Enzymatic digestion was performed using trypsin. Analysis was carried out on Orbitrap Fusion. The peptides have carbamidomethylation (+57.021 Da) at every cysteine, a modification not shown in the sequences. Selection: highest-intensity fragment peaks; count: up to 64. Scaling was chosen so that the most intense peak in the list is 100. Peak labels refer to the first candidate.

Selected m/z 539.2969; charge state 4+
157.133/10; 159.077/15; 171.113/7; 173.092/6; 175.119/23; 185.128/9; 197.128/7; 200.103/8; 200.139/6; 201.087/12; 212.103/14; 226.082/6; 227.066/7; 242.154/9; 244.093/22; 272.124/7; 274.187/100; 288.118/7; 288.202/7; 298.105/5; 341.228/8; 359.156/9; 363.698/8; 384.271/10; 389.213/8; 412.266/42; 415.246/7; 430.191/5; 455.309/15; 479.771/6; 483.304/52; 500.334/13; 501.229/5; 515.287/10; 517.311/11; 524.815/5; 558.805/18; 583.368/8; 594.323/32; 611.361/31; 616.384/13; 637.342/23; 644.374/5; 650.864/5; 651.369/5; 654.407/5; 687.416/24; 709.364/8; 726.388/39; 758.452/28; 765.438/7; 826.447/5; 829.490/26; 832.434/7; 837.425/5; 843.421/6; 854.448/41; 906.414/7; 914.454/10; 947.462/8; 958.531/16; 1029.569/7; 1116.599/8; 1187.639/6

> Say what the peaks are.
175.119 is y(1) | 274.187 is y(2) | 389.213 is y(3) | 517.311 is y(4) | 687.416 is y(6) | 758.452 is y(7) | 829.490 is y(8) | 415.246 is y(8)²⁺ | 958.531 is y(9) | 479.771 is y(9)²⁺ | 1029.569 is y(10) | 515.287 is y(10)²⁺ | 1116.599 is y(11) | 558.805 is y(11)²⁺ | 1187.639 is y(12) | 594.323 is y(12)²⁺ | 650.864 is y(13)²⁺ | 341.228 is b(3) | 412.266 is b(4) | 483.304 is b(5) | 242.154 is b(5)²⁺ | 611.361 is b(6) | 726.388 is b(7) | 363.698 is b(7)²⁺ | 854.448 is b(8) | 709.364 is b(7)-NH3 | 837.425 is b(8)-NH3 | 384.271 is a(4) | 455.309 is a(5) | 583.368 is a(6) | 826.447 is a(8) | 157.133 is int(LA-CO) | 159.077 is int(AS) | 171.113 is int(AV) | 173.092 is int(AE-CO) | 185.128 is int(LA) | 200.103 is int(AQ) | 201.087 is int(AE) | 244.093 is int(QD) | 272.124 is int(AEA) | 288.118 is int(SAE) | 359.156 is int(ASAE) | 651.369 is y(13)²⁺ isotope

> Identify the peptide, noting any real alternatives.
#1 RLAAAQDQIASAEAAAVKDVR | 99%

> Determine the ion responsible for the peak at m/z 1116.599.
What appears at m/z 1116.599 is y(11), namely the last 11 residues (SAEAAAVKDVR), charge 1+.

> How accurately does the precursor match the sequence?
The computed m/z is 539.2961; the error is therefore +1.5 ppm.